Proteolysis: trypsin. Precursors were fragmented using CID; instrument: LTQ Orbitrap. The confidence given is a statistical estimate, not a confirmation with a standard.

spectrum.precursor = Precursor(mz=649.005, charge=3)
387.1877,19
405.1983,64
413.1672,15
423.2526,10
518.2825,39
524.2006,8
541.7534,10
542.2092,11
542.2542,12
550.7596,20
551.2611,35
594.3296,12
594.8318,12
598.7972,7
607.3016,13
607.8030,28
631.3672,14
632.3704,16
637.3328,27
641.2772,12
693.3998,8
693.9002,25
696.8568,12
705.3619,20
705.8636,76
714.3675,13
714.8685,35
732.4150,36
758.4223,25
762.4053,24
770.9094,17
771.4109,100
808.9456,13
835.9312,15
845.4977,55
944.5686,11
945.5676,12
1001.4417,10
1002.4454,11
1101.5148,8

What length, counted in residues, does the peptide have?
17 residues in total.

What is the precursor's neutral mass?
1943.993 Da, obtained as 3 × (m/z − 1.00728).

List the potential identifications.
1. EEATEVVNEVITLLEEK (prob. 0.99)

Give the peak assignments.
405.1983 = y3, 518.2825 = y4, 631.3672 = y5, 732.4150 = y6, 845.4977 = y7, 423.2526 = y7 2+, 944.5686 = y8, 594.3296 = y10 2+, 693.3998 = y12 2+, 1001.4417 = b9, 387.1877 = y3-H2O, 413.1672 = b4-H2O, 542.2092 = b5-H2O, 641.2772 = b6-H2O, 594.8318 = y10 2+ isotope, 945.5676 = y8 isotope, 1002.4454 = b9 isotope

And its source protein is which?
PurR: transcription regulator associated with purine metabolism (purR_1, A0A380DJ37), residues 78 to 94; number of other genes with the same peptide: 2.

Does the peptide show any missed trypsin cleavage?
Count: 0.

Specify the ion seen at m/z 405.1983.
Assignment for m/z 405.1983: y3, i.e. the last 3 residues (EEK), charge 1+.

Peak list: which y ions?
y3, y4, y5, y6, y7, y8, y10 and y12.